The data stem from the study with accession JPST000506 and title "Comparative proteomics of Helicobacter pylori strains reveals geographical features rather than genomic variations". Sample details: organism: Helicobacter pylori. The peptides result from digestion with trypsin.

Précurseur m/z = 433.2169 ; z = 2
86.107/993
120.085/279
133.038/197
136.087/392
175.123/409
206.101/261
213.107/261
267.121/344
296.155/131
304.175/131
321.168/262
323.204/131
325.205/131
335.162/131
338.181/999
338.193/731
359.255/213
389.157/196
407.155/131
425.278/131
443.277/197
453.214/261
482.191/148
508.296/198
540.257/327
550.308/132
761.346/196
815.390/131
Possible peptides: {"(-17.03)-QTLSDYR": "99%"}
Modifications: cyclisation to pyroglutamate on the N-terminus | Monoisotopic mass: 864.3977 Da | Matched intensity: 28% | Bonds covered: 4 of 6 | Organism: Helicobacter pylori | Observed mass: 864.419 Da | Stretches of unproven order: Q1-L3
Fragment assignments: 175.123 is y1; 338.181 is y2; 453.214 is y3; 540.257 is y4; 321.168 is y2-NH3